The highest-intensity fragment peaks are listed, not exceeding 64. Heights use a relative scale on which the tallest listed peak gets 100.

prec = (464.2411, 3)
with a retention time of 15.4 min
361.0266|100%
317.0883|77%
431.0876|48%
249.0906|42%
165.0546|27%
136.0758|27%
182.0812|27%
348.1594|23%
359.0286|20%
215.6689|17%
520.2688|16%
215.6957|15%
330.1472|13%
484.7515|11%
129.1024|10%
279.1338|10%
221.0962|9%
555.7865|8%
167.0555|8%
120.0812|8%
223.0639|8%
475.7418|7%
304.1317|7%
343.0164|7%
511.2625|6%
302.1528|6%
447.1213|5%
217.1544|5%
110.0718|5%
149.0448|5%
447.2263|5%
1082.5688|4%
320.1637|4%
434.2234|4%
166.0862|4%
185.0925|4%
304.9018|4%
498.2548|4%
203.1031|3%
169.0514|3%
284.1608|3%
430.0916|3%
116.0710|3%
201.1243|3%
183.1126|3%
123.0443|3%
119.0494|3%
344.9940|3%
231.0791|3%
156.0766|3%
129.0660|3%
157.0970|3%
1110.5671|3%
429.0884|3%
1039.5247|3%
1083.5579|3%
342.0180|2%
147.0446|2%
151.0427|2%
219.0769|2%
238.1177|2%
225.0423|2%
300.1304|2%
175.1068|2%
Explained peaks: 136.0758 immonium Y, 182.0812 y1, 520.2688 b11++, 484.7515 b10++, 555.7865 b12++, 475.7418 b10-H2O++, 511.2625 b11-H2O++, 110.0718 immonium H, 1082.5688 a12, 434.2234 b9++, 185.0925 b2-H2O, 203.1031 b2, 1110.5671 b12, 1039.5247 b11, 175.1068 a2
Best hit: TTSHGRVGATAAVY 0.90
Chemical formula: C59H95N19O20
Theoretical neutral mass: 1389.7001 Da
Error: +1.0 ppm
Intensity explained: 19%
Measured neutral mass: 1389.701 Da

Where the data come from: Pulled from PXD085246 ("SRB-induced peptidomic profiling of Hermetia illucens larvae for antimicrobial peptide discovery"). The sample comes from Hermetia illucens. The study looks for antimicrobial peptides that black soldier fly larvae make when challenged with the sulfate-reducing bacterium Desulfovibrio vulgaris. Fifth-instar larvae injected with D. vulgaris were compared with untreated control larvae by peptidomics, and upregulated peptides were screened as antimicrobial candidates. Conditions of this sample: material: whole larvae; time: fifth-instar larvae, 24 h after challenge; treatment: untreated control; extract: 8 M urea lysate, ultrafiltration filtrate (peptides). Protease treatment was omitted before the peptides were measured. These are HCD spectra acquired on Q Exactive HF-X.